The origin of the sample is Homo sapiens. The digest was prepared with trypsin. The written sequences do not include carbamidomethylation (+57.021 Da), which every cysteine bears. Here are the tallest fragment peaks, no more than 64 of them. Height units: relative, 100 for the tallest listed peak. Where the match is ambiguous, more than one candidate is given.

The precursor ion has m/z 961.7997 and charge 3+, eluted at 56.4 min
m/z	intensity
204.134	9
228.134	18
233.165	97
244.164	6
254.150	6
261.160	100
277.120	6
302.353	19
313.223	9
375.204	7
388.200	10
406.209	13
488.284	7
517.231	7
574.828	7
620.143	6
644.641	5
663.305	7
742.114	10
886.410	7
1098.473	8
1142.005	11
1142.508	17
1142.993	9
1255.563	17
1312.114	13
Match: LFIGGLSFETTEESLRNYYEQW[Oxidation]GK - 40%
Neutral mass: 2882.377 Da
Assigned peaks:
204.134	9	y2+
228.134	18	int IGG
233.165	97	a2+
244.164	6	unknown
254.150	6	unknown
261.160	100	b2+
277.120	6	unknown
302.353	19	unknown
313.223	9	unknown
375.204	7	int FIGG
388.200	10	unknown
406.209	13	y3+
488.284	7	b5+
517.231	7	y4-NH3+
574.828	7	unknown
620.143	6	unknown
644.641	5	unknown
663.305	7	y5+
742.114	10	unknown
886.410	7	unknown
1098.473	8	unknown
1142.005	11	y18++
1142.508	17	y18++ 13C
1142.993	9	unknown
1255.563	17	y21++
1312.114	13	y22++